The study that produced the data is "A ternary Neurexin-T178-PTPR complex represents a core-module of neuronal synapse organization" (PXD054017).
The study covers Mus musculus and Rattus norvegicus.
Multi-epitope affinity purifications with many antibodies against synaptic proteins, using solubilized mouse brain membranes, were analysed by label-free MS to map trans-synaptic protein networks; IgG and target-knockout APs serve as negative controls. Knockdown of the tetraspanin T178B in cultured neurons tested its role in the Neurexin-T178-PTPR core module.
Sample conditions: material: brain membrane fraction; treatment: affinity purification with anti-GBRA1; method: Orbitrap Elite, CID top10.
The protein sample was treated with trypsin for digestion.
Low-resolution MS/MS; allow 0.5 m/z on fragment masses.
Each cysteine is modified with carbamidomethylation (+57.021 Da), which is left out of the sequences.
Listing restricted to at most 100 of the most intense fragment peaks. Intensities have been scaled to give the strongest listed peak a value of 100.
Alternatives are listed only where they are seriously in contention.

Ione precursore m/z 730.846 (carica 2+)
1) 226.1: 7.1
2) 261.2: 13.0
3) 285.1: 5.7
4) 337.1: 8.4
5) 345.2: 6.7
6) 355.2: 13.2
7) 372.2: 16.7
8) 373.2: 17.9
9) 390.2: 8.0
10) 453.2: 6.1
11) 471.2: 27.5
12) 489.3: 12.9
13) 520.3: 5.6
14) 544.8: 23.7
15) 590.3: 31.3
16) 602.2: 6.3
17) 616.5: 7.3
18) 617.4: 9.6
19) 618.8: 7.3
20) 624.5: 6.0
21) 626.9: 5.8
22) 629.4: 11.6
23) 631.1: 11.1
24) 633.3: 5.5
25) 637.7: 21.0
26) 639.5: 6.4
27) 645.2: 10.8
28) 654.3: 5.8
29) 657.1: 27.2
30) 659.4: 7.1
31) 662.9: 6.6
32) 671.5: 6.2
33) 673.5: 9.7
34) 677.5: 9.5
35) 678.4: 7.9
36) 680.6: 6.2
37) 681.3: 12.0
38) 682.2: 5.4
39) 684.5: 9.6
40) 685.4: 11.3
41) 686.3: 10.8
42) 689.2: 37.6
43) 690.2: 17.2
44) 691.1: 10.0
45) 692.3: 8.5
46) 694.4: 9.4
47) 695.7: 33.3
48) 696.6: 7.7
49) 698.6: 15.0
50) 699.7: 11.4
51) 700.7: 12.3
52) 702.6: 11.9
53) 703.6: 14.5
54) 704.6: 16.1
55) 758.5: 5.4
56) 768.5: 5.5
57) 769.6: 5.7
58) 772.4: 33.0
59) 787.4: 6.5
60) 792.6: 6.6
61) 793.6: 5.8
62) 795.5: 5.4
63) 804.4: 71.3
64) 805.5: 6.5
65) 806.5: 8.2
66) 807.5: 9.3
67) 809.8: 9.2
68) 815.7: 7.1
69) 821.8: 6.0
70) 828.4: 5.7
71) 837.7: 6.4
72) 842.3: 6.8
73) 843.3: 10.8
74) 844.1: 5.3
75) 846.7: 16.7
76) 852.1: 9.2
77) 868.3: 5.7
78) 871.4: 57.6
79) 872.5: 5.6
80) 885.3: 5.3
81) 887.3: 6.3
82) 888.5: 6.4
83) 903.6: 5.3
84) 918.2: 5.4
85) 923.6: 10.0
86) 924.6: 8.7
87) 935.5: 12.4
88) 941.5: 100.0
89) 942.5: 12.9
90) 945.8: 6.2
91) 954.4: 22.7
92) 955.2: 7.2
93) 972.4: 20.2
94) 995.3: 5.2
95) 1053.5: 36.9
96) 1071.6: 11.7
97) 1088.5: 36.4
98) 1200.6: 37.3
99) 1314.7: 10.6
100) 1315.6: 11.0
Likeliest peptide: (+27.99)-SAWFHDVTVENK
Match confidence: 75%
Could also be: S(+27.99)AWFHDVTVENK (confidence 15%)
Localization is not certain.
Neutral mass: 1459.677 Da
Ions assigned, taking the likeliest candidate: y2 +NK = 261.2; y3 +E = 390.2; y4 +V = 489.3; y5 +T = 590.3; y6 +V = 689.2; y7 +D = 804.4; y8 +H = 941.5; y9 +F = 1088.5; y9++ = 544.8; y11++ +AW = 673.5; b3 +(+27.99)-SAW = 373.2; b4 +F = 520.3; b6 +HD = 772.4; b7 +V = 871.4; b8 +T = 972.4; b10 +VE = 1200.6; b11 +N = 1314.7; y3-H2O = 372.2; y7-NH3 = 787.4; b3-H2O = 355.2; b8-H2O = 954.4; b9-H2O = 1053.5; y4-H2O or y8++ = 471.2; b9 or y9-NH3 = 1071.6; y6 13C = 690.2; y7 13C = 805.5; b7 13C = 872.5; y8 13C = 942.5; b11 13C = 1315.6